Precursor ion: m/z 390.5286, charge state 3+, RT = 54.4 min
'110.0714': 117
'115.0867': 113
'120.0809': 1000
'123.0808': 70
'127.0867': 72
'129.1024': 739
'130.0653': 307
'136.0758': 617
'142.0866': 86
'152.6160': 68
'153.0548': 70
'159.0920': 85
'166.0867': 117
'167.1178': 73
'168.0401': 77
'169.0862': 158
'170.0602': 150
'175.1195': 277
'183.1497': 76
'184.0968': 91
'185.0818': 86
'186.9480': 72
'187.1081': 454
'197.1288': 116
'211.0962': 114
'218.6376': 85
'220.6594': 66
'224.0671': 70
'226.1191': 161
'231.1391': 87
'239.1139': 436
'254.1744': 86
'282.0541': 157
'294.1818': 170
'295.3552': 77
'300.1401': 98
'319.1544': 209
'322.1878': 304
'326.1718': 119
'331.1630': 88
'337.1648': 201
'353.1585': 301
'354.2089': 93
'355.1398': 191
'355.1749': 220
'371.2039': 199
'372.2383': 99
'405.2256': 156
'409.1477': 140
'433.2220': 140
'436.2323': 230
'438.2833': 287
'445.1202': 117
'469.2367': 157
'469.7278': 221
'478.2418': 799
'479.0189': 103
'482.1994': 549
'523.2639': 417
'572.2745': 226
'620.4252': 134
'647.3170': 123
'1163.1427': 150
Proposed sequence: DVRFESNFR
Confidence: 99%
Modifications: none
Chemical formula: C51H76N16O16
Monoisotopic mass: 1168.5625 Da
Share of listed intensity explained: 34%
Bonds covered: 6 of 8
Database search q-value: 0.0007
Protein match: Inactive glycosyltransferase 25 family member 3 (CERCAM, Q5T4B2)
Location: 416-424
Organism: Homo sapiens
Observed mass: 1168.564 Da
Order not shown by the fragments: D1-V2, F4-E5
Annotation:
* 120.0809 = imm. F
* 478.2418 = y7++
* 187.1081 = a2
* 523.2639 = y4
* 322.1878 = y2
* 175.1195 = y1
* 436.2323 = y3
* 469.7278 = y7-NH3++
* 371.2039 = b3
* 469.2367 = y7-H2O++
* 433.2220 = RFE internal
* 647.3170 = b5

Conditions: Taxon: Homo sapiens. Conditions of this sample: material: primary tumor tissue (colon); clinical group: colorectal adenocarcinoma; extract: HLA class I peptides (W6/32 immunoprecipitation). Enzyme field: none; sample not digested. Instrument = Orbitrap Ascend.